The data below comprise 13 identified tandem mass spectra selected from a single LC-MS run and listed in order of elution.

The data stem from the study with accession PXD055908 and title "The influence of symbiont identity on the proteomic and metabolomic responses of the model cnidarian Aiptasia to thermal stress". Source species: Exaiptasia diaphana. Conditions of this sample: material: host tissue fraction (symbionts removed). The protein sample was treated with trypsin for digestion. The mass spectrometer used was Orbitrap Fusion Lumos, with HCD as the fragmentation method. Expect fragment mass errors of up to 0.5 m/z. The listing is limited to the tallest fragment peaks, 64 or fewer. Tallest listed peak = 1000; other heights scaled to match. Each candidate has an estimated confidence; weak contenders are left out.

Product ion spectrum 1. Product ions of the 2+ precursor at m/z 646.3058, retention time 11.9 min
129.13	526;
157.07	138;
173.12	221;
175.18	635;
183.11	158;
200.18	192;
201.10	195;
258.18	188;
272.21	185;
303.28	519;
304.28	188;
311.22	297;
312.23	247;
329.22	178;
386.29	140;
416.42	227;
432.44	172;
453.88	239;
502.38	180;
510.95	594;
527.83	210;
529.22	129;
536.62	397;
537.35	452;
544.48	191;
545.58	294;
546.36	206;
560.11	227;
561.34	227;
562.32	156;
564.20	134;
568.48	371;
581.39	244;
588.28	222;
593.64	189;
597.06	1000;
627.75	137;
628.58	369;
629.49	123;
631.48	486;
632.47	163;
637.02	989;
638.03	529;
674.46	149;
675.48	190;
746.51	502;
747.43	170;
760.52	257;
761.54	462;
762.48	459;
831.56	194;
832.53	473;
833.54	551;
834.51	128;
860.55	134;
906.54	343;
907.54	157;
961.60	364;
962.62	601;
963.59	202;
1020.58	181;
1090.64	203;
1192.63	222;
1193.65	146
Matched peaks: {"a(2)": 129.13, "b(2)": 157.07, "y(1)": 175.18, "b(3)": 272.21, "y(2)": 303.28, "b(4)": 386.29, "y(3)": 416.42, "y(7)²⁺": 453.88, "y(8)²⁺": 510.95, "b(5)-NH3": 529.22, "y(4)": 544.48, "y(9)²⁺": 568.48, "y(10)²⁺": 597.06, "y(5)": 631.48, "y(5)+i": 632.47, "y(6)": 746.51, "y(6)+i": 747.43, "y(7)": 906.54, "y(7)+i": 907.54, "y(8)": 1020.58, "y(10)": 1192.63, "y(10)+i": 1193.65}
Peptide: VGDNC[+57.0215]DSQLKR (confidence 0.99)
Intensity explained: 38%; Bonds covered: 10 of 10; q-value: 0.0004

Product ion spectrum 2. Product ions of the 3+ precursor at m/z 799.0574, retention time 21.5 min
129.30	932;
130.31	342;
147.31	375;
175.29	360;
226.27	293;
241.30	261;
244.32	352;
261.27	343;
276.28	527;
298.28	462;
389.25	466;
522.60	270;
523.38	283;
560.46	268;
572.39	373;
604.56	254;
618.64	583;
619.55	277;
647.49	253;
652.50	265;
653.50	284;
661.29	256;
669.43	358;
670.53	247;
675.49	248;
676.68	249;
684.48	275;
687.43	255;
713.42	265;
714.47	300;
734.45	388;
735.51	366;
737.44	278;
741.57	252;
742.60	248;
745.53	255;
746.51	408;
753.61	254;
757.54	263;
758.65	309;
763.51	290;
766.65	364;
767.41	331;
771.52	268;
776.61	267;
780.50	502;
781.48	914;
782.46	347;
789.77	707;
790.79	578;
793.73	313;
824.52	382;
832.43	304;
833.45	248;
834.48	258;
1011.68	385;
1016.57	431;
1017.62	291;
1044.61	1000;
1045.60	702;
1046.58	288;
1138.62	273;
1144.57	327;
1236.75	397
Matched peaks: {"y(1)": 147.31, "y(2)": 261.27, "y(6)": 687.43, "y(15)-H2O²⁺": 753.61, "b(8)": 757.54, "y(7)": 824.52, "b(21)²⁺": 1011.68, "y(10)": 1138.62, "b(13)": 1144.57}
Peptide: KGQGADEADGGSAINTVHQNAINK (confidence 0.90)
Intensity explained: 12%; Bonds covered: 8 of 23; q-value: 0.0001; From protein: Actin-related protein 2/3 complex subunit (A0A913XYL2)

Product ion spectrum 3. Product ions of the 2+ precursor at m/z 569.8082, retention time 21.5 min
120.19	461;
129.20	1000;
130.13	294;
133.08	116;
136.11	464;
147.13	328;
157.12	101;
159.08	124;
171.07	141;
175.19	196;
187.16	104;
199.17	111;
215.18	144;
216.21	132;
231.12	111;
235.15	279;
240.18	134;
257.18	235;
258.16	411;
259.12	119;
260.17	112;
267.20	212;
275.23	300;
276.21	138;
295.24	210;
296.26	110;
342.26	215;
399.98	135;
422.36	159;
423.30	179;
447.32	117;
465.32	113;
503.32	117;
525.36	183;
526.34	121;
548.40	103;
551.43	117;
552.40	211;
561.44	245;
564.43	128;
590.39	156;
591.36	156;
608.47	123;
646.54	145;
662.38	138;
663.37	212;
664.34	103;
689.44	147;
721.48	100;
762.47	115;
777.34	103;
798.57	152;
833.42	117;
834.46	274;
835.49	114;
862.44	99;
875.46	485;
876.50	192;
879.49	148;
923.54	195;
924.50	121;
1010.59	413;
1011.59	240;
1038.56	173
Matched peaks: {"y(1)-H2O": 129.20, "immonium Y": 136.11, "y(1)": 147.13, "b(2)-NH3": 199.17, "a(3)": 275.23, "y(5)-NH3": 591.36, "y(5)": 608.47, "y(6)": 721.48, "b(8)-NH3": 862.44, "b(8)": 879.49, "y(8)": 923.54, "y(8)+i": 924.50, "y(9)": 1010.59, "y(9)+i": 1011.59}
Peptide: KSSDIYNALK (confidence 0.99)
Intensity explained: 30%; Bonds covered: 6 of 9; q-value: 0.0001; From protein: GST C-terminal domain-containing protein (A0A913XD48)

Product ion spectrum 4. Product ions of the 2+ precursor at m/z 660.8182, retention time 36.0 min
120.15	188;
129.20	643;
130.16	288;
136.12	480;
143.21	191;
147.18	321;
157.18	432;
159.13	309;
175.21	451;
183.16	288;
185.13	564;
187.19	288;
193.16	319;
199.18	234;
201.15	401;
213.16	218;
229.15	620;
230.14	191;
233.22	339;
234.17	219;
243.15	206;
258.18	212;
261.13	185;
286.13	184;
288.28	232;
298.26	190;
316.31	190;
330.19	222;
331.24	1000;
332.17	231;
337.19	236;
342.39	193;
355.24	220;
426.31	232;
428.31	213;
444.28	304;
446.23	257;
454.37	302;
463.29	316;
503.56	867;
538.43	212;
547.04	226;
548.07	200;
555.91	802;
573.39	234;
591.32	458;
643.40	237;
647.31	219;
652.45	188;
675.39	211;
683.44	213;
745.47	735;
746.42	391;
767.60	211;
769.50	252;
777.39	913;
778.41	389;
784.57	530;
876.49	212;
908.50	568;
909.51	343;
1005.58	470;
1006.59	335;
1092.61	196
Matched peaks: {"y(1)-H2O": 129.20, "immonium Y": 136.12, "y(1)": 147.18, "a(2)": 201.15, "b(2)": 229.15, "y(2)": 234.17, "a(3)": 288.28, "b(3)-H2O": 298.26, "b(3)": 316.31, "y(3)": 331.24, "y(4)-H2O": 426.31, "y(4)": 444.28, "y(9)²⁺": 503.56, "y(10)²⁺": 547.04, "y(5)": 573.39, "y(7)": 745.47, "y(7)+i": 746.42, "y(8)": 908.50, "y(8)+i": 909.51, "y(9)": 1005.58, "y(9)+i": 1006.59, "y(10)": 1092.61}
Peptide: LDSPYGDELPSK (confidence 0.99)
Intensity explained: 42%; Bonds covered: 9 of 11; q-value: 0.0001; From protein: Aconitate hydratase, mitochondrial (A0A913X5C2)

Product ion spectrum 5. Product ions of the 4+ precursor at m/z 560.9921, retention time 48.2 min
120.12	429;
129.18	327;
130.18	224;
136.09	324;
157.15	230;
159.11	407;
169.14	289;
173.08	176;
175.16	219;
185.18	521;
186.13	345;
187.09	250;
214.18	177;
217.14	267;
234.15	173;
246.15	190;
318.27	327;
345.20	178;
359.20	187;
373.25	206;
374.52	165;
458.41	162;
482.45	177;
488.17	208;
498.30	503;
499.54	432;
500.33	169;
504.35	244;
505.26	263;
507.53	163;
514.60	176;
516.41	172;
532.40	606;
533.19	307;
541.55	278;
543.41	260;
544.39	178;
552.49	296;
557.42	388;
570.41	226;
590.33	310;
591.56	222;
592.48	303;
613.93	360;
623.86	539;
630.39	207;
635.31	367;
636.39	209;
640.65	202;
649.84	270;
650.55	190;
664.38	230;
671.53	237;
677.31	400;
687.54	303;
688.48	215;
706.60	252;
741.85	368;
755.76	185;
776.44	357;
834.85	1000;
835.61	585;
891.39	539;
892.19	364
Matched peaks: {"immonium F": 120.12, "immonium Y": 136.09, "y(1)-H2O": 157.15, "y(1)": 175.16, "a(2)": 185.18, "a(3)": 345.20, "b(3)": 373.25, "y(3)": 498.30, "y(8)²⁺": 557.42, "y(13)³⁺": 590.33, "y(9)²⁺": 613.93, "y(14)³⁺": 623.86, "y(4)": 635.31, "y(15)³⁺": 677.31, "y(10)²⁺": 687.54}
Peptide: DPC[+57.0215]TEQHFLDYSLHYC[+57.0215]R (confidence 0.99)
Intensity explained: 28%; Bonds covered: 9 of 16; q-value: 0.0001; From protein: ShKT domain-containing protein (A0A913WYN1)

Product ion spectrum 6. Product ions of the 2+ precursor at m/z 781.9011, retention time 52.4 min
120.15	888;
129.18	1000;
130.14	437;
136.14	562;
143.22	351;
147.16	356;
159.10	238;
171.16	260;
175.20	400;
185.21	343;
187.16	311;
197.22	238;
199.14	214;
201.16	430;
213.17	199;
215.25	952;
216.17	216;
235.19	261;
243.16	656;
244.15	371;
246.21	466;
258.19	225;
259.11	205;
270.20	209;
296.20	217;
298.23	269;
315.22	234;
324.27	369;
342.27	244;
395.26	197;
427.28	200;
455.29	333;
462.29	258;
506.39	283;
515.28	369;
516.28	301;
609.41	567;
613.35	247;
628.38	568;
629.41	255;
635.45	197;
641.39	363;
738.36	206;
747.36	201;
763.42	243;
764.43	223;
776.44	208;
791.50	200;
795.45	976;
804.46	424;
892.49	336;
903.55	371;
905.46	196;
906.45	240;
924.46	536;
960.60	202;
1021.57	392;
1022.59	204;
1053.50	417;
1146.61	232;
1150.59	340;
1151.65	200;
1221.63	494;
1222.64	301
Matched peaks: {"immonium F": 120.15, "y(1)-H2O": 129.18, "y(1)": 147.16, "a(2)": 215.25, "b(2)": 243.16, "y(2)": 246.21, "b(3)-H2O": 324.27, "b(3)": 342.27, "b(4)-H2O": 395.26, "y(4)": 506.39, "y(5)": 635.45, "y(6)": 763.42, "y(7)": 892.49, "y(8)": 1021.57, "y(8)+i": 1022.59, "y(9)": 1150.59, "y(9)+i": 1151.65, "y(10)": 1221.63, "y(10)+i": 1222.64}
Peptide: EIVAEEEQEFLVK (confidence 0.99)
Intensity explained: 36%; Bonds covered: 10 of 12; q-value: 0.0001; From protein: Dynein light intermediate chain (A0A913XXY4)

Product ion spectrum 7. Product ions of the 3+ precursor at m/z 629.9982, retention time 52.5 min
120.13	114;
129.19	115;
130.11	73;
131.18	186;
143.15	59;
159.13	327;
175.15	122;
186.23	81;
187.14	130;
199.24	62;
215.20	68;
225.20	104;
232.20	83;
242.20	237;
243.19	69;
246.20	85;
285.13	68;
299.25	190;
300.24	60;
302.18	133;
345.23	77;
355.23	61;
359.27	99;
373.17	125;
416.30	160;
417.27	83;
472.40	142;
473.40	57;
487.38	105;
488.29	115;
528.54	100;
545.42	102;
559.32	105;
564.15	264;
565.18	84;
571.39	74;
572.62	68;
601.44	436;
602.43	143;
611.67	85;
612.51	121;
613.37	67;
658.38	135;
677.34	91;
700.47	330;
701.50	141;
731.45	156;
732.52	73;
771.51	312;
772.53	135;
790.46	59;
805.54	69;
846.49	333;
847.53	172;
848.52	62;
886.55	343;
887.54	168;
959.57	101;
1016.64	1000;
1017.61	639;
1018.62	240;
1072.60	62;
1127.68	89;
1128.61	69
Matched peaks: {"immonium F": 120.13, "y(1)": 175.15, "y(3)": 416.30, "y(4)": 545.42, "y(5)": 658.38, "y(6)": 805.54}
Peptide: KPSGPTISADEFLELQR (confidence 0.90)
Intensity explained: 7%; Bonds covered: 5 of 16; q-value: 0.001; From protein: Dynactin subunit 1 (A0A913XQ75)

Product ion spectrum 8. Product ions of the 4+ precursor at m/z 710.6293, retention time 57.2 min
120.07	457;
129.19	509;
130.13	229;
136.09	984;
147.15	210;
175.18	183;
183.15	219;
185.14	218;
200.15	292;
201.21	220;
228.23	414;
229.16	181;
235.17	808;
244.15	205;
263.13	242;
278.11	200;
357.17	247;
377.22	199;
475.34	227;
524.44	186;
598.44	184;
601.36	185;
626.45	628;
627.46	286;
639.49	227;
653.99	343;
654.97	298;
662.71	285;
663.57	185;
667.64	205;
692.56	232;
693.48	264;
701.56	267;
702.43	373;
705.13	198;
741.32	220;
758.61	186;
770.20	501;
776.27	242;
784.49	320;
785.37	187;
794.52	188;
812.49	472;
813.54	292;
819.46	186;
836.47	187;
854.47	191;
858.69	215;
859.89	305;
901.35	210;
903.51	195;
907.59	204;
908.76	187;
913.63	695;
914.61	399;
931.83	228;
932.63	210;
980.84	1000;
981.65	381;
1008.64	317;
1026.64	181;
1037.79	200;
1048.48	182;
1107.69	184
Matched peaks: {"immonium F": 120.07, "immonium Y": 136.09, "y(1)": 175.18, "a(2)": 235.17, "b(2)": 263.13, "b(3)": 377.22, "b(5)-H2O": 601.36, "y(5)": 626.45, "y(5)+i": 627.46, "y(20)³⁺": 741.32, "y(14)²⁺": 770.20, "y(21)³⁺": 784.49, "y(7)-H2O": 794.52, "y(7)": 812.49, "y(7)+i": 813.54, "y(15)²⁺": 819.46, "y(23)³⁺": 859.89, "b(16)²⁺": 907.59, "y(8)": 913.63, "y(8)+i": 914.61, "y(18)²⁺": 980.84, "y(9)": 1026.64, "y(19)²⁺": 1037.79, "b(20)²⁺": 1107.69}
Peptide: VYNLEFNPPKVPGKDDITGEPLIQR (confidence 0.99)
Intensity explained: 49%; Bonds covered: 13 of 24; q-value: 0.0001; From protein: GTP:AMP phosphotransferase, mitochondrial (A0A913YCP1)

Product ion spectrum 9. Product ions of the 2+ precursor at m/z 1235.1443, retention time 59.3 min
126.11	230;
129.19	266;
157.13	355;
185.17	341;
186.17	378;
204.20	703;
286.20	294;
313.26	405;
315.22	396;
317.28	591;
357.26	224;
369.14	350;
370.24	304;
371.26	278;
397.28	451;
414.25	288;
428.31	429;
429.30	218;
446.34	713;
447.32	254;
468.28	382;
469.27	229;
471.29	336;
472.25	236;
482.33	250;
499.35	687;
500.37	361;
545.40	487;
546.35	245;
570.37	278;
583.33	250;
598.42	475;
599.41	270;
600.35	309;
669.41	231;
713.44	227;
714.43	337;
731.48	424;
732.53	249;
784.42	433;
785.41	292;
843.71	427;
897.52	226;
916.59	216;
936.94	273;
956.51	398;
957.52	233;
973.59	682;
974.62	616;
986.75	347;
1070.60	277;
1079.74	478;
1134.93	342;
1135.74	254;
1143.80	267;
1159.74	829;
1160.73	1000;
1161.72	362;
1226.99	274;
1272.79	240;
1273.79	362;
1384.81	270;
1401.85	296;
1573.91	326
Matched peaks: {"y(1)-H2O": 129.19, "a(2)": 157.13, "b(2)": 185.17, "y(2)-H2O": 186.17, "y(2)": 204.20, "b(3)": 313.26, "y(3)": 317.28, "y(4)": 446.34, "y(4)+i": 447.32, "a(5)": 471.29, "b(5)-NH3": 482.33, "b(5)": 499.35, "y(5)": 545.40, "a(6)": 570.37, "b(6)": 598.42, "b(7)": 669.41, "y(7)-H2O": 713.44, "y(7)": 731.48, "y(7)+i": 732.53, "b(8)": 784.42, "y(17)²⁺": 843.71, "b(9)": 897.52, "y(9)": 916.59, "y(10)": 973.59, "y(12)": 1159.74, "precursor-NH3²⁺": 1226.99, "y(13)": 1272.79}
Peptide: ALQGEVADLGDQLGEGGKSVVELGK (confidence 0.99)
Intensity explained: 47%; Bonds covered: 16 of 24; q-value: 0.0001

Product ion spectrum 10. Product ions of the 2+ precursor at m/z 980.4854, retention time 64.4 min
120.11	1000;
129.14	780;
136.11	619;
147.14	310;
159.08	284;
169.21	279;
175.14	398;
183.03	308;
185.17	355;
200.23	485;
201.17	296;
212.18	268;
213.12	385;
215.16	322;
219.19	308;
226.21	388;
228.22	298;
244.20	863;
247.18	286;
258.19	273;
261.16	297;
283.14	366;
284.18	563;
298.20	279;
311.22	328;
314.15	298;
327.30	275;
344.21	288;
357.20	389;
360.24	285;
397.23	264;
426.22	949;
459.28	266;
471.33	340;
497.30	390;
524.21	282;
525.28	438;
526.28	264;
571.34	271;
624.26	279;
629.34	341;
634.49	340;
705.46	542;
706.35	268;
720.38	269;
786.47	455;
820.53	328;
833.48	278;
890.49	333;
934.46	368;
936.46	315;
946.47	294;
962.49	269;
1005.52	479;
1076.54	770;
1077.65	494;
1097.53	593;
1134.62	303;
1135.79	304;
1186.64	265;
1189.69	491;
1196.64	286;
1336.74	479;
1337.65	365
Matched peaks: {"y(1)-H2O": 129.14, "immonium Y": 136.11, "y(1)": 147.14, "y(2)-H2O": 226.21, "y(2)": 244.20, "a(2)": 283.14, "b(2)": 311.22, "y(3)": 357.20, "b(3)": 426.22, "y(4)": 471.33, "a(4)": 497.30, "b(4)": 525.28, "b(5)": 624.26, "y(6)": 629.34, "y(9)": 890.49, "y(10)": 1005.52, "y(11)": 1076.54, "y(11)+i": 1077.65, "y(12)": 1189.69, "y(13)": 1336.74, "y(13)+i": 1337.65}
Peptide: FYDVVFLADSSSSANLPK (confidence 0.99)
Intensity explained: 41%; Bonds covered: 13 of 17; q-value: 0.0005; From protein: Uncharacterized protein (A0A913YK56)

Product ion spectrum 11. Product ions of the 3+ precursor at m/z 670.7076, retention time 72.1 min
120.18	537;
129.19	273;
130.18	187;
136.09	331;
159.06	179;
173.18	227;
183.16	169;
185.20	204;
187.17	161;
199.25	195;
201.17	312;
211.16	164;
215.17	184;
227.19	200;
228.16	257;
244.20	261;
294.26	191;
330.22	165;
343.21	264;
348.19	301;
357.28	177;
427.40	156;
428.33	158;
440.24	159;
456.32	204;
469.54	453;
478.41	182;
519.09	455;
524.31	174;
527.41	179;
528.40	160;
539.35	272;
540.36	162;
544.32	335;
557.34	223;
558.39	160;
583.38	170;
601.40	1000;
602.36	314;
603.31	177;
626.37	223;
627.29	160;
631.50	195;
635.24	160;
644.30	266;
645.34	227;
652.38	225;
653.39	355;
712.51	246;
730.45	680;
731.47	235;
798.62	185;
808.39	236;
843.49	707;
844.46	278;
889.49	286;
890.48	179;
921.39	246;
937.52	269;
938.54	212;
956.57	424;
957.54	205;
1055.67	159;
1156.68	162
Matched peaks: {"y(2)-NH3": 187.17, "b(2)-NH3": 211.16, "b(2)": 228.16, "y(4)-H2O": 330.22, "b(3)": 343.21, "y(4)": 348.19, "b(4)": 456.32, "b(10)-H2O²⁺": 519.09, "b(5)-H2O": 539.35, "y(6)": 544.32, "b(5)": 557.34, "y(7)-H2O": 583.38, "y(7)": 601.40, "y(7)+i": 602.36, "b(6)-H2O or y(13)-H2O²⁺": 626.37, "b(6)": 644.30, "y(8)": 730.45, "y(8)+i": 731.47, "y(9)": 843.49, "y(9)+i": 844.46, "b(9)-H2O": 937.52, "y(10)": 956.57, "y(10)+i": 957.54, "y(11)": 1055.67, "y(12)": 1156.68}
Peptide: VQDITSPITVLLEGPVGSGK (confidence 0.99)
Intensity explained: 48%; Bonds covered: 13 of 19; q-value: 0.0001; From protein: Vesicle-fusing ATPase (A0A913X8W8)

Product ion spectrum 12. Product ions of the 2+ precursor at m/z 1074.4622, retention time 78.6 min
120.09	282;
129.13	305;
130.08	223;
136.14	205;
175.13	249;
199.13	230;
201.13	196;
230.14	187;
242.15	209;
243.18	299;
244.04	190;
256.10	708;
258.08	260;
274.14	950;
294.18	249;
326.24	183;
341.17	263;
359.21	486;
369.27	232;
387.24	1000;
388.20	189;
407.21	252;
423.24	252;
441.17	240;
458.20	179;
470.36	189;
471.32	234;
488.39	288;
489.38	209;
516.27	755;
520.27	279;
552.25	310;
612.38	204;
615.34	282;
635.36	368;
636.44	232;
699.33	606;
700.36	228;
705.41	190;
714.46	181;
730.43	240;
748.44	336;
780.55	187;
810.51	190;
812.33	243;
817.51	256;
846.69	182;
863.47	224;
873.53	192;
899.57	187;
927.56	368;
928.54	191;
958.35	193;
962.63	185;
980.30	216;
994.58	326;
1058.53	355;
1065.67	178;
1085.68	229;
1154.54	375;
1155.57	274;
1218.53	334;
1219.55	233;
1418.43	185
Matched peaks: {"immonium F": 120.09, "y(1)-H2O": 129.13, "b(2)-H2O": 199.13, "b(3)-H2O": 256.10, "b(3)": 274.14, "y(2)": 294.18, "a(4)": 359.21, "b(4)-H2O": 369.27, "b(4)": 387.24, "b(4)+i": 388.20, "y(3)": 423.24, "b(5)": 516.27, "y(4)": 552.25, "b(6)": 615.34, "y(5)": 699.33, "y(5)+i": 700.36, "b(7)": 730.43, "y(6)": 812.33, "b(8)": 817.51, "y(7)": 927.56, "y(7)+i": 928.54, "y(8)": 1058.53, "precursor-H2O²⁺": 1065.67, "y(9)": 1218.53, "y(9)+i": 1219.55}
Peptide: [+42.0106]-SSGIEVDSLC[+57.0215]MDIFEEM[+15.9949]K (confidence 0.99)
Intensity explained: 51%; Bonds covered: 14 of 17; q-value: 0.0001; From protein: ADF-H domain-containing protein (A0A913XP02)

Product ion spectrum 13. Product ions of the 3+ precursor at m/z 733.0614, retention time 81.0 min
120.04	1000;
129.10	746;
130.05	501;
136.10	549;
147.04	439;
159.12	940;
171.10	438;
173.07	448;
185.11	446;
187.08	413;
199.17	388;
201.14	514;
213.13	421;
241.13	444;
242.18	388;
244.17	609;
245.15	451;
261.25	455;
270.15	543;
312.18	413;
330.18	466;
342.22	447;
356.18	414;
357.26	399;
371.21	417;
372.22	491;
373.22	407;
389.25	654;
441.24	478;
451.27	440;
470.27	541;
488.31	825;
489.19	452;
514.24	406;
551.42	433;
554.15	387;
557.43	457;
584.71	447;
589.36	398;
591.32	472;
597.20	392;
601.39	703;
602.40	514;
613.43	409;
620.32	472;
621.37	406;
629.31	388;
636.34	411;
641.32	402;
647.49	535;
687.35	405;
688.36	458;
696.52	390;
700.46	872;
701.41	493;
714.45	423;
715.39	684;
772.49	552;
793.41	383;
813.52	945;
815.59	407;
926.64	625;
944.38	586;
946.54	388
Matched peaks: {"y(1)-H2O": 129.10, "y(1)": 147.04, "y(2)": 261.25, "b(3)": 330.18, "y(3)-H2O": 371.21, "y(3)": 389.25, "y(4)-H2O": 470.27, "y(4)": 488.31, "y(5)": 601.39, "b(12)²⁺": 636.34, "y(6)": 700.46, "y(6)+i": 701.41, "y(7)": 813.52, "y(8)": 926.64, "b(9)": 944.38}
Peptide: EEAEEALATAQQILVIVQNK (confidence 0.99)
Intensity explained: 28%; Bonds covered: 10 of 19; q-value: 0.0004